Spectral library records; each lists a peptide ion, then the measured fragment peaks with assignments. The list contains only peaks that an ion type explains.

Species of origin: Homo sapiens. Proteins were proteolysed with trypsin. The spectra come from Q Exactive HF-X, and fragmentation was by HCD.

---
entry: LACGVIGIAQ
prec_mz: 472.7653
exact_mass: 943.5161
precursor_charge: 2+
mzs: [72.0815, 84.0451, 86.0970, 101.0716, 130.0499, 147.0764, 157.1331, 185.1288, 201.0864, 218.1133, 284.1957, 331.1406, 416.2338, 444.2255, 614.3307]
intensities: [150, 59, 1000, 66, 181, 597, 126, 87, 106, 352, 33, 58, 48, 58, 34]
assignment: ["imm(V)", "imm(Q-NH3)", "imm(L/I)", "imm(Q)", "y1-NH3", "y1", "a2", "b2", "y2-NH3", "y2", "IGI internal", "ACGV internal", "a5", "b5", "b7"]
Est. probability: 99%

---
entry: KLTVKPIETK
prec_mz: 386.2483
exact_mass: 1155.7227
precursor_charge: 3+
mzs: [84.0453, 84.0816, 86.0972, 101.1078, 102.0554, 129.1025, 130.0863, 147.1130, 225.1580, 248.1599, 294.1746, 340.1843, 377.1992, 380.5745, 442.3014, 458.2753, 490.2829, 514.8176, 587.3420, 715.4314]
intensities: [39, 840, 285, 42, 38, 1000, 103, 156, 48, 97, 154, 44, 40, 84, 36, 42, 35, 51, 176, 35]
assignment: ["imm(E-H2O)", "imm(K-NH3)", "imm(L/I)", "a1", "imm(E)", "y1-H2O", "y1-NH3", "y1", "b2-NH3", "y2", "y5²⁺", "PIE internal", "y3", "prec-NH3³⁺", "b4", "y8²⁺", "y4", "y9²⁺", "y5", "y6"]
Est. probability: 99%

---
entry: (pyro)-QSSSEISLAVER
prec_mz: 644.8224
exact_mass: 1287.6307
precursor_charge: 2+
mzs: [101.0713, 102.0554, 158.0921, 175.1190, 199.0711, 355.1223, 474.2667, 484.1636, 502.1772, 674.3845, 787.4661]
intensities: [545, 569, 329, 1000, 778, 291, 562, 279, 221, 949, 534]
assignment: ["imm(Q)", "imm(E)", "y1-NH3", "y1", "b2", "b4-H2O", "y4", "b5-H2O", "b5", "y6", "y7"]
Est. probability: 99%

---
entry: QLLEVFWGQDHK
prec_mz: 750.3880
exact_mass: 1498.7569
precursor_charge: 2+
mzs: [110.0718, 120.0809, 129.1024, 130.0868, 147.1127, 159.0919, 214.1546, 224.1395, 242.1501, 355.2375, 584.2832, 741.3754, 770.3619, 917.4321, 1016.4986, 1145.5527]
intensities: [450, 569, 1000, 176, 310, 289, 347, 117, 221, 122, 144, 231, 184, 201, 137, 117]
assignment: ["imm(H)", "imm(F)", "y1-H2O", "y1-NH3", "y1", "imm(W)", "a2", "b2-H2O", "b2", "b3", "y5", "prec-H2O²⁺", "y6", "y7", "y8", "y9"]
Est. probability: 99%